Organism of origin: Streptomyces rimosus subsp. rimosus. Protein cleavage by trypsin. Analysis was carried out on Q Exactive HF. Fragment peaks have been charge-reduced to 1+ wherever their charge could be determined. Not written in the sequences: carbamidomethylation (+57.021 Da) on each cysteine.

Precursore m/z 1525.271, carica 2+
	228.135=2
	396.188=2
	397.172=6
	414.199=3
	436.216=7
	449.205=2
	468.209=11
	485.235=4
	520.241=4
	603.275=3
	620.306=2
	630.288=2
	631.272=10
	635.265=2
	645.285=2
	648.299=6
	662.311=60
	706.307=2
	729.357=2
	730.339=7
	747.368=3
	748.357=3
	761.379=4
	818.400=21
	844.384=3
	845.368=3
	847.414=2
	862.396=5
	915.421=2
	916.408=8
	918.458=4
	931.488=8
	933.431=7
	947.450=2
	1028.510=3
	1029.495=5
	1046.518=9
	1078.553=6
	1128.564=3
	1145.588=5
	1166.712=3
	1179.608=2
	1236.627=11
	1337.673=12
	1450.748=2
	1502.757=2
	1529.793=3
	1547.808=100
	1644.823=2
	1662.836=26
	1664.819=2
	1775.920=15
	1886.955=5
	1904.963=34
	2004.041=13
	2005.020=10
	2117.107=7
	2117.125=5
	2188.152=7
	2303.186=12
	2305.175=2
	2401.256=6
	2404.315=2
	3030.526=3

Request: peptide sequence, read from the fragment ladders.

For the precursor at m/z 1525.271 in charge state 2+, the neutral mass is 3048.527 Da.

y series, C-terminal end first, starting from the mass of water plus a proton (19.018):
y ion 436.216: +417.198 = residues not identified by this step
y ion 662.311: +226.095 = possibly E + P
y ion 761.379: +99.068 = V
y ion 818.400: +57.021 = G
y ion 931.488: +113.088 = L/I
y ion 1078.553: +147.065 = F
y ion 1179.608: +101.055 = T
y ion 1236.627: +57.019 = G
y ion 1337.673: +101.046 = T
y ion 1450.748: +113.075 = L/I
y ion 1547.808: +97.060 = P
y ion 1662.836: +115.028 = D
y ion 1775.920: +113.084 = L/I
y ion 1904.963: +129.043 = E
y ion 2004.041: +99.078 = V
y ion 2117.107: +113.066 = L/I
y ion 2188.152: +71.045 = A
y ion 2303.186: +115.034 = D
Intact peptide (MH+) less the final y ion: 746.35 = residues not identified by this step

With a proton (1.007) as the starting point, the b ladder from the N-terminus reads:
b2 228.135: +227.128 = possibly A + R, or L/I + N, or Q + V
b ion 414.199: +186.064 = possibly W, or A + D, or E + G
b ion 485.235: +71.036 = A
b ion 648.299: +163.064 = Y
b ion 747.368: +99.069 = V
b ion 862.396: +115.028 = D
b ion 933.431: +71.035 = A
b ion 1046.518: +113.087 = L/I
b ion 1145.588: +99.070 = V

Result: [gap 227.128][gap 186.064]AYVDALVELDPLTGTFLGV[gap 226.095][gap 417.198], incomplete where a mass is shown. L is written for L/I.

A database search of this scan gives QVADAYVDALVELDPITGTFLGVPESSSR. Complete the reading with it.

QV accounts for the 227.128 gap (calc. 227.127).
AD accounts for the 186.064 gap (calc. 186.064).
PE accounts for the 226.095 gap (calc. 226.095).
SSSR accounts for the 417.198 gap (calc. 417.197).
Its calculated mass is 3048.529 Da, and the precursor gives 3048.527.

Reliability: 99%
Identified fragments:
228.135: b2
396.188: b4-H2O
397.172: b4-NH3
414.199: b4
436.216: y4
449.205: internal DAYV
468.209: b5-NH3
485.235: b5
620.306: a6
630.288: b6-H2O
631.272: b6-NH3
645.285: y6-NH3
648.299: b6
662.311: y6
729.357: b7-H2O
730.339: b7-NH3
747.368: b7
761.379: y7
818.400: y8
844.384: b8-H2O
845.368: b8-NH3
862.396: b8
915.421: b9-H2O
916.408: b9-NH3
931.488: y9
933.431: b9
1028.510: b10-H2O
1029.495: b10-NH3
1046.518: b10
1078.553: y10
1128.564: b11-NH3
1145.588: b11
1179.608: y11
1236.627: y12
1337.673: y13
1450.748: y14
1529.793: y15-H2O
1547.808: y15
1644.823: y16-H2O
1662.836: y16
1775.920: y17
1886.955: y18-H2O
1904.963: y18
2004.041: y19
2117.107: y20
2188.152: y21
2303.186: y22